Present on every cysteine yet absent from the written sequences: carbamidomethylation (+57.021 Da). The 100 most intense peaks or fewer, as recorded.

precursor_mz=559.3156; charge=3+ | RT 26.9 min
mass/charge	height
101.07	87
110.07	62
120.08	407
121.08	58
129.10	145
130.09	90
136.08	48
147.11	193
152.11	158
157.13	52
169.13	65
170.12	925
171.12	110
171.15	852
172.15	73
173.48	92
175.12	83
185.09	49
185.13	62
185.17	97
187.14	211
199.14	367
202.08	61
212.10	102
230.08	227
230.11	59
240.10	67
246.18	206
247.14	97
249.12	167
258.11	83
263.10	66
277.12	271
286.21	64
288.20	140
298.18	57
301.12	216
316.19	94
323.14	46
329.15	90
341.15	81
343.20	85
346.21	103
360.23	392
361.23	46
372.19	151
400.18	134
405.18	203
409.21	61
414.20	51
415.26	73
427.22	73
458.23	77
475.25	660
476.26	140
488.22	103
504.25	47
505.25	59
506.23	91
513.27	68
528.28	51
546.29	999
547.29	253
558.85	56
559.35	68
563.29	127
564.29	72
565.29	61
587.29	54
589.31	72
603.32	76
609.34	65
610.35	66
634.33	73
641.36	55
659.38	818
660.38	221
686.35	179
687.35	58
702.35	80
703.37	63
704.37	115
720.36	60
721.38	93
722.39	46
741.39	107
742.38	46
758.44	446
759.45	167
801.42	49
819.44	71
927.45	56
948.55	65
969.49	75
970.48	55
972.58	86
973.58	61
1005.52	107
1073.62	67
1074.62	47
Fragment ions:
- 147.11: y1 +K
- 246.18: y2 +V
- 360.23: y3 +N
- 546.29: y5 +AD
- 659.38: y6 +I
- 758.44: y7 +V
- 972.58: y8 +K(hib)
- 1073.62: y9 +T
- 199.14: b2 +VV
- 346.21: b3 +F
- 475.25: b4 +E
- 603.32: b5 +Q
- 704.37: b6 +T
- 129.10: y1-H2O
- 130.09: y1-NH3
- 343.20: y3-NH3
- 458.23: y4-NH3
- 528.28: y5-H2O
- 641.36: y6-H2O
- 686.35: b6-H2O
- 171.15: a2
- 157.13: int IA-CO
- 185.13: int IA
- 202.08: int DN-CO
- 212.10: int QT-H2O
- 230.08: int DN
- 230.11: int QT
- 240.10: int EQ-H2O
- 247.14: int VF
- 249.12: int FE-CO
- 258.11: int EQ
- 277.12: int FE
- 298.18: int TK(hib)-H2O
- 301.12: int ADN
- 316.19: int TK(hib)
- 329.15: int DNV
- 400.18: int ADNV
- 405.18: int FEQ
- 414.20: int IADN
- 415.26: int TK(hib)V
- 504.25: int VFEQ
- 506.23: int FEQT
- 101.07: immonium Q
- 120.08: immonium F
- 121.08: immonium F isotope
- 172.15: a2 isotope
- 361.23: y3 isotope
- 476.26: b4 isotope
- 547.29: y5 isotope
- 660.38: y6 isotope
- 687.35: b6-H2O isotope
- 759.45: y7 isotope
- 973.58: y8 isotope
- 1074.62: y9 isotope
Proposed peptide: VVFEQTK(hib)VIADNVK
Confidence: 90%
Modified residues: hydroxyisobutyrylation on K7; Calculated mass: 1674.9192 Da; Precursor error: +3.4 ppm; Explained intensity: 69%; Bond coverage: 11 of 13

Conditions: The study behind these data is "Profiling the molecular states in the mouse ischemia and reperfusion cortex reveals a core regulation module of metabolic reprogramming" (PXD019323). The biological material was derived from Mus musculus. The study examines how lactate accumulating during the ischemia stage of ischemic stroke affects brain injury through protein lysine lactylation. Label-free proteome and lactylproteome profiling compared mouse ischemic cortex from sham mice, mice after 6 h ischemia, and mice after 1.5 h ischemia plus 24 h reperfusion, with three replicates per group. Enzyme used for proteolysis: trypsin. Instrument: Q Exactive Plus (fragmentation by HCD).